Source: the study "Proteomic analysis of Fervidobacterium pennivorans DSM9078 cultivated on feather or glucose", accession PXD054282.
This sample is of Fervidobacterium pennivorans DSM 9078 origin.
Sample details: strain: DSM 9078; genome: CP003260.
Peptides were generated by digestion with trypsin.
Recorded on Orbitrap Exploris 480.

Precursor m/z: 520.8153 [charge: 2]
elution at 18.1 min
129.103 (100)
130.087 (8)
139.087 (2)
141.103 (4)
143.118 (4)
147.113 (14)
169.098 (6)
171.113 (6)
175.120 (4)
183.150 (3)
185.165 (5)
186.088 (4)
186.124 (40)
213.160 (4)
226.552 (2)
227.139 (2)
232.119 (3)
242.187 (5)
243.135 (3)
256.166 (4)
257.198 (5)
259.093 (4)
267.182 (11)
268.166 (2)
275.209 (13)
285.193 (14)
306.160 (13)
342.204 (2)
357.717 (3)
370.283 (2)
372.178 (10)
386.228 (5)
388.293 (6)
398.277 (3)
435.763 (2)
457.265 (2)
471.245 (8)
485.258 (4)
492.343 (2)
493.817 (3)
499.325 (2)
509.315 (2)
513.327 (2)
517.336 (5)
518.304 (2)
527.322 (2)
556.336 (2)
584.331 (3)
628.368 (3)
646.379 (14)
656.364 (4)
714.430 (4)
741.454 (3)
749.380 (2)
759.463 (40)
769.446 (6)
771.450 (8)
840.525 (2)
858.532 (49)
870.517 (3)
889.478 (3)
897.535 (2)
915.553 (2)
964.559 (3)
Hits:
1) VAVGPVTNRK (65%)
Assigned peaks: 129.103 y1-H2O; 130.087 y1-NH3; 143.118 a2; 147.113 y1; 171.113 b2; 242.187 a3; 357.717 y6²⁺; 386.228 y7²⁺; 435.763 y8²⁺; 518.304 y4; 714.430 y6; 771.450 y7; 870.517 y8